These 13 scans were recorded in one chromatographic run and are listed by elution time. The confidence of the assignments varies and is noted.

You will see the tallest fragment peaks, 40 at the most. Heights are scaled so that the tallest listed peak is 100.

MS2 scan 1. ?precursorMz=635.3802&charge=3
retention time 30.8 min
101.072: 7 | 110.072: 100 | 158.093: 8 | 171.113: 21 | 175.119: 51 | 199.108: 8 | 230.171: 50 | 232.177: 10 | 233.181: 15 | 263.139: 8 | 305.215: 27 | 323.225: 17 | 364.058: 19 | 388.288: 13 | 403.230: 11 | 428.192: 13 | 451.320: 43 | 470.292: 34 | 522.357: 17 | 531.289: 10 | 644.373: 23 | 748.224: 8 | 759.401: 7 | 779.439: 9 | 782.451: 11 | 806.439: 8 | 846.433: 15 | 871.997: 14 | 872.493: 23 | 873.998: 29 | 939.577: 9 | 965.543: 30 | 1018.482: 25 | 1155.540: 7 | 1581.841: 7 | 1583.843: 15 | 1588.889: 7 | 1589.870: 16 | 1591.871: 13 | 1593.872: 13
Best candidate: none found

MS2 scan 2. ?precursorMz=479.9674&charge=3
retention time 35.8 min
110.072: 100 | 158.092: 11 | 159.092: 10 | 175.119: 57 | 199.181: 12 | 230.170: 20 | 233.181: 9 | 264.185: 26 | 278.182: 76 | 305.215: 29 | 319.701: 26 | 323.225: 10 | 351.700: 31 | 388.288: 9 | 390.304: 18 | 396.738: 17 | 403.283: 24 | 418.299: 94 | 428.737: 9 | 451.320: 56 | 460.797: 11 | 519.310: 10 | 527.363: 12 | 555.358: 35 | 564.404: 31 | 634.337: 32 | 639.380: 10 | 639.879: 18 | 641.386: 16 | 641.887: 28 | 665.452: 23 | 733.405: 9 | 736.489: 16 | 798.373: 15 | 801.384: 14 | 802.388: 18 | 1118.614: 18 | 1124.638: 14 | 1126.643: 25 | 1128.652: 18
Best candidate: (tmtpro)-LHM(ox)ATLK(tmtpro) (70%)
Marked peaks: 451.320 [y1], 564.404 [y2], 665.452 [y3], 736.489 [y4], 418.299 [b1], 555.358 [b2], 278.182 [b2^2], 351.700 [b3^2], 428.737 [b5-H2O^2], 390.304 [a1], 527.363 [a2], 110.072 [Imm-H], 305.215 [tag ion]

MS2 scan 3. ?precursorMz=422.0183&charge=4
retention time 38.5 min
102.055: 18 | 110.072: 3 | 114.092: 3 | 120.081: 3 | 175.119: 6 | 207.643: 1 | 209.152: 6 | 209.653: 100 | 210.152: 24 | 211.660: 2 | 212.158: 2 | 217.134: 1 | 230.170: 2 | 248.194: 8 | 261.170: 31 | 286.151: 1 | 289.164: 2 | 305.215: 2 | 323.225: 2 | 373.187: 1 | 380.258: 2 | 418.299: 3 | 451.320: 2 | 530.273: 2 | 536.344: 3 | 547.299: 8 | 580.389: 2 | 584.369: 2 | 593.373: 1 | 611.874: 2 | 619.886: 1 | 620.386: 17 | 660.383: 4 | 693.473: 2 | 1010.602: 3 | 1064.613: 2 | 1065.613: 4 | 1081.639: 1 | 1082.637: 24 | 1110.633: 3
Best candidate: no reliable match

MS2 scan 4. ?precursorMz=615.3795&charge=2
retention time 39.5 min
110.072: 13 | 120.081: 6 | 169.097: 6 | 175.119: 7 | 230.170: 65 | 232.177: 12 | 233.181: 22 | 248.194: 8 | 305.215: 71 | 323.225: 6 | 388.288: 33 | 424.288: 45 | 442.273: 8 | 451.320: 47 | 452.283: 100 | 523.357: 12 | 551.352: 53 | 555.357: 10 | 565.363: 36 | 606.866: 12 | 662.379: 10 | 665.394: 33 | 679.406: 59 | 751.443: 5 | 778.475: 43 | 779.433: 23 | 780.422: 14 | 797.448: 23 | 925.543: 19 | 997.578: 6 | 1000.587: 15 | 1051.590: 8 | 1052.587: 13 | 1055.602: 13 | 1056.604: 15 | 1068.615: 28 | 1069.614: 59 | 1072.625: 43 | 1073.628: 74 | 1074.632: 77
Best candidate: no peptide assigned

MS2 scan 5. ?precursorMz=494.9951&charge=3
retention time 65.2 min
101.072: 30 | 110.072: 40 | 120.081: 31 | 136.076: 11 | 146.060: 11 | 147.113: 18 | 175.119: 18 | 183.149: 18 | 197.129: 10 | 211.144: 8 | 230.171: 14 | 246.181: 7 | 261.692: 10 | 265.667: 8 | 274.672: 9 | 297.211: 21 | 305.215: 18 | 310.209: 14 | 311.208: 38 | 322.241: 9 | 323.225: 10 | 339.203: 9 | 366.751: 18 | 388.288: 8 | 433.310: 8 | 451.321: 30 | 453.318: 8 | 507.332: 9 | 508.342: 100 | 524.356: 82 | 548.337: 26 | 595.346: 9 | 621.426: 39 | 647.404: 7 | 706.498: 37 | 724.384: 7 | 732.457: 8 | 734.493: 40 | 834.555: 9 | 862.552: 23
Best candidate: no peptide assigned

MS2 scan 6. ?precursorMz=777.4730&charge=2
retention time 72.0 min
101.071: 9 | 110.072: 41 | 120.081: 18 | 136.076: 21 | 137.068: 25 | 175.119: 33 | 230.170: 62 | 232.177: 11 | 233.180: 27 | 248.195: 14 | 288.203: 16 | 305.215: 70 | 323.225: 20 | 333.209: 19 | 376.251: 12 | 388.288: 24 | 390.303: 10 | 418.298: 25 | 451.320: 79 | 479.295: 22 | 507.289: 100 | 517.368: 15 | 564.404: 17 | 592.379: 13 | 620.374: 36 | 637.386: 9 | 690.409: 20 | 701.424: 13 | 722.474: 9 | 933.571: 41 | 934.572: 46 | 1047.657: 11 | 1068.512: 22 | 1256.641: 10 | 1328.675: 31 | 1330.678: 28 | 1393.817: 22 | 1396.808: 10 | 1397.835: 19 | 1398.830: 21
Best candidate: not identified

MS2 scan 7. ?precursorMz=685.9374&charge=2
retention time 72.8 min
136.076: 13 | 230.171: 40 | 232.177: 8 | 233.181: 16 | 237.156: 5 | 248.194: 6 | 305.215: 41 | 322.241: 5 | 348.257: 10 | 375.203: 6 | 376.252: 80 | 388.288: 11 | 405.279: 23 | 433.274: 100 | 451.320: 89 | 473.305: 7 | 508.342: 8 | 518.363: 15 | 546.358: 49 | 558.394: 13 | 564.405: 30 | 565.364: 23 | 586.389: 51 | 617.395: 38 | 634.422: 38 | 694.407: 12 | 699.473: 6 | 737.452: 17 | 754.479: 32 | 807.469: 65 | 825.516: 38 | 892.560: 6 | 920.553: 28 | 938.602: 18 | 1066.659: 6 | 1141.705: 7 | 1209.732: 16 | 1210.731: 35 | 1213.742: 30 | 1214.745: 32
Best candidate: (tmtpro)-AGLAFGVK(tmtpro) (65%)
Marked peaks: 451.320 [y1], 754.479 [y4], 825.516 [y5], 938.602 [y6], 376.252 [b1], 433.274 [b2], 546.358 [b3], 617.395 [b4], 920.553 [b7], 737.452 [y4-NH3], 348.257 [a1], 405.279 [a2], 518.363 [a3], 892.560 [a7], 375.203 [internal-AFGV], 305.215 [tag ion]

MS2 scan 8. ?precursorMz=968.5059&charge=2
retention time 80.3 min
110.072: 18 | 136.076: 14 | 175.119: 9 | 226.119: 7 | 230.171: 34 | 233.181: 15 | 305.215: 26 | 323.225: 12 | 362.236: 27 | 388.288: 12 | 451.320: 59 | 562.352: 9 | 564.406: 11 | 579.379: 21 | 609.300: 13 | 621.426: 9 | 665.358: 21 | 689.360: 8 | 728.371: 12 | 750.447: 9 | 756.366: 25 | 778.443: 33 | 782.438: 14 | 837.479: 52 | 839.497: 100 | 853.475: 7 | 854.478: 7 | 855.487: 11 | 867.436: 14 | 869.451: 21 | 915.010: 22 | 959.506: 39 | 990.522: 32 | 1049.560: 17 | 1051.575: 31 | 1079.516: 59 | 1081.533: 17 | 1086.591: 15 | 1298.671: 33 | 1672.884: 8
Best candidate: not identified

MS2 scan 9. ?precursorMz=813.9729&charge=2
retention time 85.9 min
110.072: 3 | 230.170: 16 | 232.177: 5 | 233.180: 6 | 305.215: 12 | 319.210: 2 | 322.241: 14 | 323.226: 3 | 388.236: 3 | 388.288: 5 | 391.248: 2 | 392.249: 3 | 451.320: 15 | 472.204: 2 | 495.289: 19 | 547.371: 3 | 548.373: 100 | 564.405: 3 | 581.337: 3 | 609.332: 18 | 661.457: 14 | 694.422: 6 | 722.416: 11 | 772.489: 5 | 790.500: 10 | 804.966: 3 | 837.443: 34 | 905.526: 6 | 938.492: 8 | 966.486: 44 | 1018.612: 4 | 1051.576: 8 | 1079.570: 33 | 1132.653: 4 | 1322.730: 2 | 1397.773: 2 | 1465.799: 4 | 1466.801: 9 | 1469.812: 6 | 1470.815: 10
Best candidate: (tmtpro)-AQFADEIPK(tmtpro) (55%)
Marked peaks: 451.320 [y1], 548.373 [y2], 661.457 [y3], 790.500 [y4], 905.526 [y5], 722.416 [b4], 837.443 [b5], 966.486 [b6], 1079.570 [b7], 772.489 [y4-H2O], 694.422 [a4], 938.492 [a6], 1051.576 [a7], 804.966 [p-H2O^2], 305.215 [tag ion]

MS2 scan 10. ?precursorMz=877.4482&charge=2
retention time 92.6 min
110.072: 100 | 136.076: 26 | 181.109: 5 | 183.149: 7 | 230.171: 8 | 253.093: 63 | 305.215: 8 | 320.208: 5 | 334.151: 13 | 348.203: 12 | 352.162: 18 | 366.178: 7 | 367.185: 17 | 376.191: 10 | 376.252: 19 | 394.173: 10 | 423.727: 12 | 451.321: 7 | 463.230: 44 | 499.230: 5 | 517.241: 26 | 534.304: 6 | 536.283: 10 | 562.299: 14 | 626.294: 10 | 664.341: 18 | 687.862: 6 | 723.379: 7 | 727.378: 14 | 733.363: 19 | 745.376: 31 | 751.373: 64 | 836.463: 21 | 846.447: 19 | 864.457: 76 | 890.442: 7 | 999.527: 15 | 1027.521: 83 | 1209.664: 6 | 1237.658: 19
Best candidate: not identified

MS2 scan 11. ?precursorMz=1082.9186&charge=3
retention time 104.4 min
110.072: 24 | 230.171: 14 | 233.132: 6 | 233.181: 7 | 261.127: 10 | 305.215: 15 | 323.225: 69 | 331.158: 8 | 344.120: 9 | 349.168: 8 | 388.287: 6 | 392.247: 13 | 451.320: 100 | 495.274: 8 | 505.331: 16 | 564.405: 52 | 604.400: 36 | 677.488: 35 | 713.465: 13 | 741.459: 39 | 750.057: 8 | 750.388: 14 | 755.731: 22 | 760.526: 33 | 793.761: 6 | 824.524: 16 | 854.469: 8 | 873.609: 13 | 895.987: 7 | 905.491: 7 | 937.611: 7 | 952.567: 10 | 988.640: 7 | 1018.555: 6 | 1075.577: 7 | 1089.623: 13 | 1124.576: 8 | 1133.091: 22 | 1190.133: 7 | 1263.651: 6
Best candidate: no confident match

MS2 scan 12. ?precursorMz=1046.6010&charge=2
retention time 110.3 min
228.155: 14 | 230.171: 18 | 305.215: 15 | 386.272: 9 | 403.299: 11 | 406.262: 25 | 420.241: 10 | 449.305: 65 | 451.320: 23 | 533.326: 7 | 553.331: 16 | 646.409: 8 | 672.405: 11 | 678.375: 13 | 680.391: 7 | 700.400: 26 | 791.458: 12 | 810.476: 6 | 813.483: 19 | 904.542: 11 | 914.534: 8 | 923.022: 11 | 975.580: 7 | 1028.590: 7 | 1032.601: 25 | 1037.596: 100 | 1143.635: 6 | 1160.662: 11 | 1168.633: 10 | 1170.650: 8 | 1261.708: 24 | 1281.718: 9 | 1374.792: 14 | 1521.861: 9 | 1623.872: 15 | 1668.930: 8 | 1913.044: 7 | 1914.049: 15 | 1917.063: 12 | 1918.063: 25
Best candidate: (tmtpro)-TFFLTQGSLLNDK(tmtpro) (90%)
Marked peaks: 451.320 [y1], 680.391 [y3], 406.262 [b1], 553.331 [b2], 700.400 [b3], 813.483 [b4], 914.534 [b5], 975.580 [y6-H2O], 1032.601 [y7-H2O], 1160.662 [y8-H2O], 1261.708 [y9-H2O], 1374.792 [y10-H2O], 1521.861 [y11-H2O], 1668.930 [y12-H2O], 1168.633 [b8-H2O], 1281.718 [b9-H2O], 1623.872 [b12-H2O], 672.405 [a3], 1037.596 [p-H2O^2], 305.215 [tag ion]

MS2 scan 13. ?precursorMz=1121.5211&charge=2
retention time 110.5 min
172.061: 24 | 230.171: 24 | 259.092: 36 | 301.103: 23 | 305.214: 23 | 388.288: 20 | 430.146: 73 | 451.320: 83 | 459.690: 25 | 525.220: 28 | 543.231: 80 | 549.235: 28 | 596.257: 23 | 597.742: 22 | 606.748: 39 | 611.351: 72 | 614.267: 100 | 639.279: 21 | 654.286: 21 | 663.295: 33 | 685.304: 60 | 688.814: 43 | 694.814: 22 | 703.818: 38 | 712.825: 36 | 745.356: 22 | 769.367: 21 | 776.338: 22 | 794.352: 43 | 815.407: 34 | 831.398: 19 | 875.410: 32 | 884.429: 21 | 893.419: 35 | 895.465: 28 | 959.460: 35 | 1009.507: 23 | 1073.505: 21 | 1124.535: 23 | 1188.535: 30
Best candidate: unknown

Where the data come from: Sample details: organism: Homo sapiens; influenza A virus; strain: A549; material: cells; fraction: F14. Proteins were subjected to digestion with trypsin. Fragmentation method: HCD.